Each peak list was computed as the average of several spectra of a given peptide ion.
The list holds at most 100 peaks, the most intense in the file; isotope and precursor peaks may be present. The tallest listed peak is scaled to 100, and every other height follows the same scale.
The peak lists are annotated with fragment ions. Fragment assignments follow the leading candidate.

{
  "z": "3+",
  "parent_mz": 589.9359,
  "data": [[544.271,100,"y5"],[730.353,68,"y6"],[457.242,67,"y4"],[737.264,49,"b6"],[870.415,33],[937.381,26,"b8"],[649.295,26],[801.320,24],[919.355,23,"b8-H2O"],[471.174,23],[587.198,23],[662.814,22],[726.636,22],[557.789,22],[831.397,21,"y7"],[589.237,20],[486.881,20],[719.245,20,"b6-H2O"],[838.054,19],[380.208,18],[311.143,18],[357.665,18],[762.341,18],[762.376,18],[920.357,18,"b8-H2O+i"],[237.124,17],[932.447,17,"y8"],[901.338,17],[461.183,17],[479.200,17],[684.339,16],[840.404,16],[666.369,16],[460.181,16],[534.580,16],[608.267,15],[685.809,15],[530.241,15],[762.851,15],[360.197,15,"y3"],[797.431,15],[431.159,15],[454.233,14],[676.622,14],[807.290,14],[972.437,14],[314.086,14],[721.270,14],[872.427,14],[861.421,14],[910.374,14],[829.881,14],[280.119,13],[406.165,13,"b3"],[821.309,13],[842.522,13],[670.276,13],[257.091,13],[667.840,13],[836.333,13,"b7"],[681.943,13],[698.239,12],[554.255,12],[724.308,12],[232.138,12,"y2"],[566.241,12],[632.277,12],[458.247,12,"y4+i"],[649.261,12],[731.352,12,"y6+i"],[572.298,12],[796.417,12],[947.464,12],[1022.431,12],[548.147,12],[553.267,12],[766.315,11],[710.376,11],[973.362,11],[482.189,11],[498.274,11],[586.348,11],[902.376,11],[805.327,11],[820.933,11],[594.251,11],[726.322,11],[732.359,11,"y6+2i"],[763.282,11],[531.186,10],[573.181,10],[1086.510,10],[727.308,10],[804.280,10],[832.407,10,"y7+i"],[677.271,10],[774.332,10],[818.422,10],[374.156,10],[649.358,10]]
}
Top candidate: NQYDTDVTTWSPQGR
Estimated probability: 99%
Intensity explained: 30%
Stretches of unproven order: N1-Y3, D4-D6, G14-R15

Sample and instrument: Sample species: Zea mays. Peptide fragmentation: CID.